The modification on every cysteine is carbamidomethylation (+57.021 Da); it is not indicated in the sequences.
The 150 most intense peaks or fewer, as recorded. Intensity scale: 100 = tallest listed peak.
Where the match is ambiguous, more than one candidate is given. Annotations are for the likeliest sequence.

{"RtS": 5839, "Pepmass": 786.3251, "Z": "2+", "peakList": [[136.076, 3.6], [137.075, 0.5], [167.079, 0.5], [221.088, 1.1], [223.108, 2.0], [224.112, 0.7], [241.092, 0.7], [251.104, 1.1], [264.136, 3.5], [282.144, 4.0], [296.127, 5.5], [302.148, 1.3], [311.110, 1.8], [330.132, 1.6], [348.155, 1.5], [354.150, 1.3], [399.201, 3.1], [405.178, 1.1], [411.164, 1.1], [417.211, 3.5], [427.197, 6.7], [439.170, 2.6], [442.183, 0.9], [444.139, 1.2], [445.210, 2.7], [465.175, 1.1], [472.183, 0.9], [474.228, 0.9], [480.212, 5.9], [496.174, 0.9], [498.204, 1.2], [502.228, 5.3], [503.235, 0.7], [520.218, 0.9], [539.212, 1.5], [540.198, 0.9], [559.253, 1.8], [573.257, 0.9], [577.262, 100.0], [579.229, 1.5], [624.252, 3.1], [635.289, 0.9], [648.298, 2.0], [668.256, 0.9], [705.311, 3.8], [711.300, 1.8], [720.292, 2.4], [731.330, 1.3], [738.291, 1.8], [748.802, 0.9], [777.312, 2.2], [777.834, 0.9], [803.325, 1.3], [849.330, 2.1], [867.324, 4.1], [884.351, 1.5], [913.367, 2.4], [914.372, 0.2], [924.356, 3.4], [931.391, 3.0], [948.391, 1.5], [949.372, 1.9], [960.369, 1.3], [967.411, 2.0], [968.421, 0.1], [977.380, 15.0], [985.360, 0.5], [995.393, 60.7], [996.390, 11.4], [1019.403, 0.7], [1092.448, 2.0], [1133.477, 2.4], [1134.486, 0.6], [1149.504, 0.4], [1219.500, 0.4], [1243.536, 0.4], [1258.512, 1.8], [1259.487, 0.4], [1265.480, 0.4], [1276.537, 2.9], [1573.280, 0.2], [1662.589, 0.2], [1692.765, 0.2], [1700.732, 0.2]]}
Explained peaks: 296.127 -> y3 +YGG, 480.212 -> y5 +PS, 577.262 -> y6 +P, 648.298 -> y7 +A, 705.311 -> y8 +G, 948.391 -> y11 +GGE, 1133.477 -> y14 +GGA, 311.110 -> b2 +M[Oxidation]Y, 439.170 -> b3 +Q, 624.252 -> b6 +GGA, 738.291 -> b8 +GG, 867.324 -> b9 +E, 924.356 -> b10 +G, 995.393 -> b11 +A, 1092.448 -> b12 +P, 1276.537 -> b14 +PS, 559.253 -> y6-18, 1243.536 -> y15-18, 720.292 -> b8-18, 849.330 -> b9-18, 931.391 -> b11-64, 977.380 -> b11-18, 1258.512 -> b14-18, 1259.487 -> b14-17, 411.164 -> a3, 777.312 -> precursor-18^2, 223.108 -> int(SY-28), 251.104 -> int(SY), 264.136 -> int(PPS-18), 282.144 -> int(PPS), 348.155 -> int(PSY), 405.178 -> int(PSYG), 445.210 -> int(PPSY), 136.076 -> imm. Y, 224.112 -> int(SY-28) M+1, 996.390 -> b11 M+1, 1134.486 -> y14 M+1
Matches:
- M[Oxidation]YQGGAGGEGAPPSYGG - 0.99
Calculated monoisotopic mass: 1570.6358 Da
Matched intensity: 82%
Backbone bonds with an ion: 9 of 16
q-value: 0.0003
Measured neutral mass: 1570.636 Da
Specificity: one end was not made by the enzyme
Order not fixed by the main ion series: M1-Y2, G4-A6, P13-S14, Y15-G17

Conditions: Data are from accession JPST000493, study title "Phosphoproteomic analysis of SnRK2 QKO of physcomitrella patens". The sample: organism: Physcomitrella patens. Proteolytic enzyme: trypsin. MS used: TripleTOF 5600.